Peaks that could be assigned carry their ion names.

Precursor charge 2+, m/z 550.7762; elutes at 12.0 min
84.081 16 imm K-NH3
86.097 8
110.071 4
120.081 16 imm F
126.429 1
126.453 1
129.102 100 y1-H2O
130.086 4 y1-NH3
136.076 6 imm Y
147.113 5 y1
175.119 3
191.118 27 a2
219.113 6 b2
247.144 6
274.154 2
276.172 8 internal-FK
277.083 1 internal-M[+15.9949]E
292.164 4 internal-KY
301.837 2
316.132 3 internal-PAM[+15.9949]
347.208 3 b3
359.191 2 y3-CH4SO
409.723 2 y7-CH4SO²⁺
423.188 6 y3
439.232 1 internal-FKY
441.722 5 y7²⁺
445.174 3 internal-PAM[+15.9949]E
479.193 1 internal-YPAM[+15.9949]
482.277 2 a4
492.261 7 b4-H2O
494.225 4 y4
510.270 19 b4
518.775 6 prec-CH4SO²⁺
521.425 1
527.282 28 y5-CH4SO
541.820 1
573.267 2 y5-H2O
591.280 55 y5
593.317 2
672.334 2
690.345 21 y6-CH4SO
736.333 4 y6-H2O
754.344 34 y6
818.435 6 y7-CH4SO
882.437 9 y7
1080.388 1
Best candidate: AFKYPAM[+15.9949]EK
Estimated confidence: near certain, 99%
Modifications: oxidation on M7
Theoretical neutral mass: 1099.5372 Da
Precursor error: +0.6 ppm
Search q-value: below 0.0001
Protein: ABC transporter domain-containing protein (SMACR_02792, A0A8S8ZVH1)
Protein's organism: Sordaria macrospora
Measured neutral mass: 1099.538 Da
Order not shown by the fragments: A1-F2, M7-E8

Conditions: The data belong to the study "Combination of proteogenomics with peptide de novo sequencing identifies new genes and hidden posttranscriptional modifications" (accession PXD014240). Organism of origin: Sordaria macrospora. Sample conditions: strain: R19027 (wild type); genotype: wild type; genome: PRJNA391581; material: mycelium; time: 7 days; medium: BMM liquid medium; method: trypsin digestion, pH 8. The digest was prepared with trypsin.